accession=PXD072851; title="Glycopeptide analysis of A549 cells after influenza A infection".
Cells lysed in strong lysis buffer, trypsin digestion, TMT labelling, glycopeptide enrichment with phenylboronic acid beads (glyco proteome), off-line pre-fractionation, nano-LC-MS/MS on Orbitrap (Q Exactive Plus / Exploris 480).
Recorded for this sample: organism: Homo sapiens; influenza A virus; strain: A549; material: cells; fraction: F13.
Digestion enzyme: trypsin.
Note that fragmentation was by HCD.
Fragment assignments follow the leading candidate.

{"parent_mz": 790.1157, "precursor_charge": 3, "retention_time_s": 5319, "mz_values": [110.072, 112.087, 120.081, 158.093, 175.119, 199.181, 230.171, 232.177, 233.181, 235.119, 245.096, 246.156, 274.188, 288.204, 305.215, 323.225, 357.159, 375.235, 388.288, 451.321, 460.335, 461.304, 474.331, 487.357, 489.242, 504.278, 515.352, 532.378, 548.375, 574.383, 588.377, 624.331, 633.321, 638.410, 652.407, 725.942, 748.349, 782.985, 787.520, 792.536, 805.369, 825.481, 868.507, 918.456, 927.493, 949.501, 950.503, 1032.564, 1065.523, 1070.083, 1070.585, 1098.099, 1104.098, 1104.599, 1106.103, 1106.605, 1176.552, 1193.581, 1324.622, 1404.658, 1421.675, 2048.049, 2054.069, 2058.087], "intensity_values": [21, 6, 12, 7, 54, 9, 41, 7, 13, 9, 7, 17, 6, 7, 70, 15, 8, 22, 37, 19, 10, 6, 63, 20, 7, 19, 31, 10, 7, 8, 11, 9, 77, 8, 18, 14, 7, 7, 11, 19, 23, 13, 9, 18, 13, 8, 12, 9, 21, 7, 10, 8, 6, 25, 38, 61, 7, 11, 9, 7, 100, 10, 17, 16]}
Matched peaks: 112.087 imm. R-NH3 | 120.081 imm. F | 158.093 y(1)-NH3 | 175.119 y(1) | 274.188 y(2) | 305.215 whole tag | 357.159 internal-PMQ | 375.235 y(3) | 474.331 b(3)²⁺ | 487.357 a(2) | 504.278 y(4) | 515.352 b(2) | 588.377 b(5)²⁺ | 633.321 y(5) | 652.407 b(6)²⁺ | 725.942 b(7)²⁺ | 748.349 y(6) | 805.369 y(7) | 868.507 b(10)²⁺ | 918.456 y(8) | 927.493 y(13)²⁺ | 1065.523 y(9) | 1176.552 y(10)-NH3 | 1193.581 y(10) | 1324.622 y(11) | 1404.658 y(12)-NH3 | 1421.675 y(12)
Possible peptides:
1. [TMTpro]-PIK[TMTpro]PMQFLGDEETVR | high
Mods: a TMTpro tag on the N-terminus and a TMTpro tag on K3
Chemical formula: C94[13C]14H176N22[15N]4O30S
Mass error: +5.7 ppm
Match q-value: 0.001
Species: Homo sapiens
Order taken from the database: P1-I2